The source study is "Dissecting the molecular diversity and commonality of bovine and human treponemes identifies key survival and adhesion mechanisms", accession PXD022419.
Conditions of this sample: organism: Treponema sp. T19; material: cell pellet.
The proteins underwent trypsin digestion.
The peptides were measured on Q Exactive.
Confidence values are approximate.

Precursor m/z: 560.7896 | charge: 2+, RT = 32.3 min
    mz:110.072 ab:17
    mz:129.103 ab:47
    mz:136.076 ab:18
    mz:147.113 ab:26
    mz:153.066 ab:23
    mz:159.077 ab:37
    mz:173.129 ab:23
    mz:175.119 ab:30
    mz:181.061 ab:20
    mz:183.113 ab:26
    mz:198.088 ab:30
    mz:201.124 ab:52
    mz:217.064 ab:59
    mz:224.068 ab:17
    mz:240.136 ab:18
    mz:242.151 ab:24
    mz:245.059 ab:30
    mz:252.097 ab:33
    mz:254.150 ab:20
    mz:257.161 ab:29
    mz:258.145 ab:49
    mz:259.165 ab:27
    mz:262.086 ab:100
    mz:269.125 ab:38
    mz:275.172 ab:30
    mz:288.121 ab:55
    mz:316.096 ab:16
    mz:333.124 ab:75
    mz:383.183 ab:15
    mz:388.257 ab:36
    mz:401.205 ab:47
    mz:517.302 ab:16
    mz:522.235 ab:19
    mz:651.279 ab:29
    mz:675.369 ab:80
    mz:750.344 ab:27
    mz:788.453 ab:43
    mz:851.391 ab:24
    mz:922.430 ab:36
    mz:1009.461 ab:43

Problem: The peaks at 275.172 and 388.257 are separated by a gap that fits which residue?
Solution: The peaks are 113.085 apart, matching leucine or isoleucine (L/I) with residue mass 113.084.

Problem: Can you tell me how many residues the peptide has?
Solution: Residues: 10.

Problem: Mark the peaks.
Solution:
y1: 147.113
y2: 275.172
y3: 388.257
y4: 517.302
y6: 675.369
y7: 788.453
b2: 262.086
b3: 333.124
y1-18: 129.103
y2-18: 257.161
y2-17: 258.145
b2-64: 198.088
b2-17: 245.059
b3-64: 269.125
b3-17: 316.096
internal SAE: 288.121
internal ISAE: 401.205

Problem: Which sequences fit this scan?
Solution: M[+15.9949]NAISAELQK (confidence 99%)
Probable co-eluting peptide: ISATVEESMR (2+, m/z 561.78): y1 175.119, b2 201.124, y4 522.235, y5 651.279, y6 750.344, y7 851.391, y8 922.430, y9 1009.461